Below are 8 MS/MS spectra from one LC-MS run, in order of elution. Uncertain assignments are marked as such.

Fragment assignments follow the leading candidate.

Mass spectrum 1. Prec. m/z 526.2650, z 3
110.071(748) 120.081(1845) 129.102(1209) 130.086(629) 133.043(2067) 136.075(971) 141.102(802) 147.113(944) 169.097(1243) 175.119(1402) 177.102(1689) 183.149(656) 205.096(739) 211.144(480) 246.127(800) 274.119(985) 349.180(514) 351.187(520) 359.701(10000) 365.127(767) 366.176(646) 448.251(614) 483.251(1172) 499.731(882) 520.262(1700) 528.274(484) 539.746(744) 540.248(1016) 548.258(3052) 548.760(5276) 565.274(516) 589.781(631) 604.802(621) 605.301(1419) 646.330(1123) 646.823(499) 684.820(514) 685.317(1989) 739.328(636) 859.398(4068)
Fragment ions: 175.119 y1; 349.180 y3; 448.251 y4; 359.701 y6++; 589.781 y10++; 646.330 y11++; 483.251 y12+++; 528.274 b4; 859.398 b7; 565.274 b9++; 351.187 y6-NH3++; 520.262 precursor-H2O+++
Interpretation: ERLELCDNRVSSR (very high)
Species: Mus musculus | Neutral mass: 1575.773 Da

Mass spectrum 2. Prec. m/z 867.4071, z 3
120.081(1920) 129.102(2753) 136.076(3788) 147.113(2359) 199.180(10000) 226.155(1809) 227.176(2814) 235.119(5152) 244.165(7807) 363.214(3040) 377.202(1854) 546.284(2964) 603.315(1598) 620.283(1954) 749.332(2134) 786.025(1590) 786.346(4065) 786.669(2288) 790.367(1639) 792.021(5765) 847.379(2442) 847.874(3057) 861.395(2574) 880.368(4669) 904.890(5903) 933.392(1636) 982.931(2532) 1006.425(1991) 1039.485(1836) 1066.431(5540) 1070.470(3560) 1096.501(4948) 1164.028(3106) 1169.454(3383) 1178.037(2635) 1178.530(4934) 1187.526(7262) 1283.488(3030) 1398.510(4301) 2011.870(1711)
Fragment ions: 147.113 y1; 377.202 y3; 620.283 y5; 749.332 y6; 880.368 y7; 1066.431 y9; 1169.454 y10; 1283.488 y11; 1398.510 y12; 2011.870 y17; 1006.425 y17++; 1070.470 y18++; 1187.526 y20++; 792.021 y20+++; 227.176 b2; 129.102 y1-H2O; 1178.530 y20-H2O++; 199.180 a2; 861.395 precursor-H2O+++; 226.155 int KP; 235.119 int PH; 363.214 int PHK; 120.081 imm F
Interpretation: LLPHKPQLFQDNCGEMEQDTEK (very high)
Species: Mus musculus | Neutral mass: 2599.199 Da

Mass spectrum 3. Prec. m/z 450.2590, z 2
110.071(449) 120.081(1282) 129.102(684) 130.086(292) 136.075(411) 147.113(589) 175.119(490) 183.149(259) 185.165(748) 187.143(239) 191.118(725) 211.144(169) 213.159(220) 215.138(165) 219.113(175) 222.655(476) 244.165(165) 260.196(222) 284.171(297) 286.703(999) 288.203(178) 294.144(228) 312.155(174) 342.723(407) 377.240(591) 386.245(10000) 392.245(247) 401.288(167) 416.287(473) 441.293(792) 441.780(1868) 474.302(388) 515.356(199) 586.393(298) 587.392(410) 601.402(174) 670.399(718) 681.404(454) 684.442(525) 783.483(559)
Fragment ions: 147.113 y1; 284.171 y2; 681.404 y6; 219.113 b2; 129.102 y1-H2O; 130.086 y1-NH3; 191.118 a2; 110.071 imm H; 120.081 imm F
Interpretation: AFNAIVHK (low)
Neutral mass: 898.503 Da

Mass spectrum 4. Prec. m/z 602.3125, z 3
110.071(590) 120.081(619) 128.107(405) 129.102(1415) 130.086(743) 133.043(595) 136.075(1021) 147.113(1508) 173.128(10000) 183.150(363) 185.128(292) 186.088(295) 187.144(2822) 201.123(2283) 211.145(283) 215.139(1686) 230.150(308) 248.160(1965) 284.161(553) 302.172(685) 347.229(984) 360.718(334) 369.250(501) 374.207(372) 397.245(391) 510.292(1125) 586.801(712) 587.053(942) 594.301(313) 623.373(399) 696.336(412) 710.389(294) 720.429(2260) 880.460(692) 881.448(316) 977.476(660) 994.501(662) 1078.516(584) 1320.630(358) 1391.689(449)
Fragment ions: 147.113 y1; 248.160 y2; 347.229 y3; 510.292 y4; 623.373 y5; 720.429 y6; 360.718 y6++; 880.460 y7; 994.501 y8; 201.123 b2; 302.172 b3; 129.102 y1-H2O; 130.086 y1-NH3; 230.150 y2-H2O; 977.476 y8-NH3; 594.301 y10-H2O++; 284.161 b3-H2O; 397.245 b4-H2O; 710.389 b7-H2O; 173.128 a2; 183.150 int PL-CO; 185.128 int IA; 186.088 int AN; 187.144 int IT-CO; 211.145 int PL; 215.139 int IT; 374.207 int PLY; 133.043 imm C(cam); 136.075 imm Y
Interpretation: SITIANQT[Dehydrated]NC[Carbamidomethyl]PLYVTK (low) / SIT[Dehydrated]IANQTNC[Carbamidomethyl]PLYVTK (very low)
Neutral mass: 1803.916 Da

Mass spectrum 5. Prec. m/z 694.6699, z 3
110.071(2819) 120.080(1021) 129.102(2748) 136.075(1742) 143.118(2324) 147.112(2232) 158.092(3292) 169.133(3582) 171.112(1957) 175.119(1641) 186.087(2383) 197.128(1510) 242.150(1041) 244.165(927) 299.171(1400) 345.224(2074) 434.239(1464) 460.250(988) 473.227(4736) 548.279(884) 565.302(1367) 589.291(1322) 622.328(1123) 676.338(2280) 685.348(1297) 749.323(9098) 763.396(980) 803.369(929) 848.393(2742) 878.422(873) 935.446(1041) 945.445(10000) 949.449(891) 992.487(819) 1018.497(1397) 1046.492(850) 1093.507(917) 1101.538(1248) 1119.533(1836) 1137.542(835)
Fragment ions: 175.119 y1; 345.224 y3; 460.250 y4; 589.291 y5; 749.323 y6; 848.393 y7; 945.445 y8; 473.227 y8++; 1046.492 y9; 186.087 b2; 299.171 b3; 1137.542 b11; 1018.497 b10-H2O; 1119.533 b11-H2O; 803.369 b15-NH3++; 158.092 a2; 143.118 int IG-CO; 169.133 int PV-CO; 171.112 int IG; 197.128 int PV; 110.071 imm H
Interpretation: NALVS[Formyl]HLDGTTPVC[Carbamidomethyl]EDIGR (low)
Neutral mass: 2080.988 Da

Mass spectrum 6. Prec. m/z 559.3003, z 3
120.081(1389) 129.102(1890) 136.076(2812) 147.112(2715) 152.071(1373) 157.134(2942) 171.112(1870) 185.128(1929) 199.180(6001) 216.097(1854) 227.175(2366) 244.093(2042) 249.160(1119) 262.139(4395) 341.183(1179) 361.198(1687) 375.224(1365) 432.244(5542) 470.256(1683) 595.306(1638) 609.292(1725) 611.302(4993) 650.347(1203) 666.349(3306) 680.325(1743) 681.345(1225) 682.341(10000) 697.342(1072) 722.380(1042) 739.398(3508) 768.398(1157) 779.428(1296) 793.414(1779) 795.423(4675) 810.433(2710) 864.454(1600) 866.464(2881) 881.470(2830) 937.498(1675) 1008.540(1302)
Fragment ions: 147.112 y1; 361.198 y6++; 739.398 b7; 129.102 y1-H2O; 722.380 b7-NH3; 120.081 imm F
Interpretation: GQVKTQPSQRPFSSK as its M+1 isotope (very low) / PTSIRVREGADATFR (very low)
Neutral mass: 1674.879 Da (M+1 peak)

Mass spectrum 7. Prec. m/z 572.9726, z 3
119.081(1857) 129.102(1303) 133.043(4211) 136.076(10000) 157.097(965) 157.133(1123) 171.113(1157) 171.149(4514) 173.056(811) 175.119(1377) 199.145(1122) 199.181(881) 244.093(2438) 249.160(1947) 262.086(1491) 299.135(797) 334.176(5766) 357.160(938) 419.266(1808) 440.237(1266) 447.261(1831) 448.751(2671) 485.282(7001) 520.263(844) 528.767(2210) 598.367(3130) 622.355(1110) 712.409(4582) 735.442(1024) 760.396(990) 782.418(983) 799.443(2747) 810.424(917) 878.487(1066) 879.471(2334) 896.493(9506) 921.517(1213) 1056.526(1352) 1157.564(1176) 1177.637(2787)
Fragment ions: 175.119 y1; 485.282 y5; 598.367 y6; 712.409 y7; 799.443 y8; 896.493 y9; 448.751 y9++; 1056.526 y10; 528.767 y10++; 1157.564 y11; 171.113 b2; 334.176 b3; 447.261 b4; 782.418 y8-NH3; 878.487 y9-H2O; 879.471 y9-NH3; 440.237 y9-NH3++; 419.266 a4; 262.086 int TC[Carbamidomethyl]; 299.135 int PSN; 133.043 imm C(cam); 136.076 imm Y
Interpretation: LGYILTC[Carbamidomethyl]PSNLGT[Dehydrated]GLR (high)
Neutral mass: 1715.896 Da

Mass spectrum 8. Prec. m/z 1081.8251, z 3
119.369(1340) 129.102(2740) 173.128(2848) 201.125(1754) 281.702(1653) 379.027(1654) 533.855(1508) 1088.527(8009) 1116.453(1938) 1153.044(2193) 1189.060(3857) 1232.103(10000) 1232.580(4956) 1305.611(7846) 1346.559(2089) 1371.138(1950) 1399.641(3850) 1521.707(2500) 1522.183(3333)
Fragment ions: 1088.527 y22++; 1153.044 y23++; 1232.103 y25++; 1305.611 y26++; 1371.138 y27++; 1399.641 y28++; 1521.707 y30++; 201.125 b2; 173.128 a2
Interpretation: SIDEGMFSAEPYLRLESGGSSGGYGAYAAGSR as its M+1 isotope (low)
Neutral mass: 3242.453 Da (M+1 peak)

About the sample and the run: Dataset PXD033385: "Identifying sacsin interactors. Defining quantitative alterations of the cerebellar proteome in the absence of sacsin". The study's record names Homo sapiens and Mus musculus. Mouse cerebellum lysed in 8 M urea, in-solution trypsin digestion, label-free nLC-ESI-MS/MS on Orbitrap Exploris 480; sacsin immunoprecipitation eluates from differentiated SH-SY5Y cells analysed on Q Exactive HF. Sample details: strain: C57BL/6; material: cerebellum; genotype: wild type; extract: whole tissue lysate (8 M urea); method: Orbitrap Exploris 480. Enzyme: trypsin. The spectra were recorded with HCD fragmentation.